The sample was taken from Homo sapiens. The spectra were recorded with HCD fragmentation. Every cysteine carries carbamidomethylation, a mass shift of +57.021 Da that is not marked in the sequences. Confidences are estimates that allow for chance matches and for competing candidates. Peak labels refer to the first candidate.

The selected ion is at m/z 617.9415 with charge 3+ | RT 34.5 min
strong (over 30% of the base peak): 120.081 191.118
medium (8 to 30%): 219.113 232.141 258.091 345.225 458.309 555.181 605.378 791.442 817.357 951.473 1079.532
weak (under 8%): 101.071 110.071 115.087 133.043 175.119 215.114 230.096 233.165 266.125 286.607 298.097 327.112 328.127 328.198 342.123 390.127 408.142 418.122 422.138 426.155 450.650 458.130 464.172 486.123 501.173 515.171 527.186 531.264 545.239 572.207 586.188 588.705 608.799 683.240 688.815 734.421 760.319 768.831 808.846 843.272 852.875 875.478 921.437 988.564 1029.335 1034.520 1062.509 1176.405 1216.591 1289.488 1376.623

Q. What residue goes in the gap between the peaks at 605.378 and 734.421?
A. That is a gap of 129.043, so it matches glutamate (E) (residue mass 129.043).

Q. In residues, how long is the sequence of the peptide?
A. Residues: 15.

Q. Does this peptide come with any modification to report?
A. No, nothing to report.

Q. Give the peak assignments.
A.
175.119,y1
232.141,y2
345.225,y3
458.309,y4
605.378,y5
734.421,y6
791.442,y7
951.473,y8
1079.532,y9
1216.591,y10
608.799,y10²⁺
1376.623,y11
688.815,y11²⁺
768.831,y12²⁺
817.357,y13²⁺
545.239,y13³⁺
852.875,y14²⁺
219.113,b2
215.114,y2-NH3
328.198,y3-NH3
1062.509,y9-NH3
531.264,y9-H2O²⁺
760.319,y12-NH3²⁺
808.846,y13-NH3²⁺
191.118,a2
230.096,int. PC-CO
258.091,int. PC
266.125,int. HQ
298.097,int. CH
418.122,int. PCC
426.155,int. CHQ
458.130,int. CCH
555.181,int. PCCH
586.188,int. CCHQ
683.240,int. PCCHQ
843.272,int. PCCHQC
101.071,Imm-Q
110.071,Imm-H
120.081,Imm-F
133.043,Imm-C(cam)

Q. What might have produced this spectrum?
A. {"FAPCCHQCGEFIIGR": "very high"}